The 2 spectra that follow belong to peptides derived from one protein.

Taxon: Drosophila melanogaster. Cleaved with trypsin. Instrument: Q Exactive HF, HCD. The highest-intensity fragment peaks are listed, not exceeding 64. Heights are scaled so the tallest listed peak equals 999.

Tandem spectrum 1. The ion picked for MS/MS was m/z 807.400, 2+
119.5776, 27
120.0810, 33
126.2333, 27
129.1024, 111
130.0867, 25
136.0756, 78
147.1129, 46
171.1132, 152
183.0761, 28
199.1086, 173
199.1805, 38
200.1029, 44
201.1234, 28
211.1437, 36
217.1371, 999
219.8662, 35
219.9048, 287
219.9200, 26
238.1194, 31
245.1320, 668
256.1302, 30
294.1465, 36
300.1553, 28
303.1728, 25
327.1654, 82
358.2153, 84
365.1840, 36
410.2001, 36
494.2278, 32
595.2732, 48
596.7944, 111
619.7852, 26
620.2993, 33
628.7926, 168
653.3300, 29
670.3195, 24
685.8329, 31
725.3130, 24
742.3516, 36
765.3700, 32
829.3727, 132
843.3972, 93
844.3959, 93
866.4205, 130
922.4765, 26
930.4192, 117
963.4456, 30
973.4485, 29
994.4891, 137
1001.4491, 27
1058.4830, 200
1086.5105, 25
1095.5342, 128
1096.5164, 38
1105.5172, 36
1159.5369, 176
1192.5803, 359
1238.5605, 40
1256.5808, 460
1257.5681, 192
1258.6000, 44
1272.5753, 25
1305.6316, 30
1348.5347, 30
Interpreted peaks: imm F (120.08), y1-H2O (129.10), y1-NH3 (130.09), y1 (147.11), int(PT-CO) (171.11), int(PT) (199.11), int(LP) (211.14), a2 (217.14), int(PTG-H2O) (238.12), b2 (245.13), int(PTG) (256.13), y2 (294.15), int(PTGA) (327.17), b3 (358.22), y3 (365.18), y4 (494.23), y5 (595.27), y12-CH4SO++ (596.79), y12-H2O++ (619.79), y12++ (628.79), y6-NH3 (725.31), y6 (742.35), y7 (829.37), y8-CH4SO (866.42), y8 (930.42), y10-CH4SO (994.49), y9 (1001.45), y10 (1058.48), y11-CH4SO (1095.53), y11 (1159.54), y12-CH4SO (1192.58), y12-H2O (1238.56), y12 (1256.58)
Likeliest peptide: MILPTGATSFTEAM(ox)K (prob. 99%)

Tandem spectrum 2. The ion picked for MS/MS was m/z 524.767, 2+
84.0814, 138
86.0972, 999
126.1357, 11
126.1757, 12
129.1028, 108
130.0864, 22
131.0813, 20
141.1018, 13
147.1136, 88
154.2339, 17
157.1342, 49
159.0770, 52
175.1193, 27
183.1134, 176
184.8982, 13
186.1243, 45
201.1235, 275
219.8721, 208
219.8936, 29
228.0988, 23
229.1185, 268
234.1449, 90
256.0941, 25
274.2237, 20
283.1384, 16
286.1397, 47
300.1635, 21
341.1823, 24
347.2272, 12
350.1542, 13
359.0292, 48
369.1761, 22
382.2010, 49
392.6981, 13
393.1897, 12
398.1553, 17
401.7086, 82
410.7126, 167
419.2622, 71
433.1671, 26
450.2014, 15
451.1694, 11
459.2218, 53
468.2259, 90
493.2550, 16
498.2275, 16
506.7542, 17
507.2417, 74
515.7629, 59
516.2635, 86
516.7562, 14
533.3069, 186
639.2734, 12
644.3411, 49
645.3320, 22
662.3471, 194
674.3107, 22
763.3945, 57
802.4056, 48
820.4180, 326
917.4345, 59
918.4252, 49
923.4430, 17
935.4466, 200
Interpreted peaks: imm K-NH3 (84.08), imm L/I (86.10), y1-H2O (129.10), y1-NH3 (130.09), int(GT-CO) (131.08), y1 (147.11), int(GT) (159.08), a2 (201.12), b2 (229.12), y2 (234.14), b3 (286.14), b4-H2O (369.18), y6++ (382.20), y7-H2O++ (401.71), y7++ (410.71), y3 (419.26), y8-H2O++ (459.22), y8++ (468.23), p-H2O++ (515.76), y4 (533.31), y5-H2O (644.34), y5 (662.35), y6 (763.39), y7-H2O (802.41), y7 (820.42), y8-H2O (917.43), y8-NH3 (918.43), y8 (935.45)
Likeliest peptide: LDGTENK(cam)SK (prob. 90%)

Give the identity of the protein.
Enolase (Eno, P15007).

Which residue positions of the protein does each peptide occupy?
LDGTENKSK (164-172), MILPTGATSFTEAMK (236-250).

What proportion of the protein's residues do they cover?
That is 24 of 500 residues, so 5%.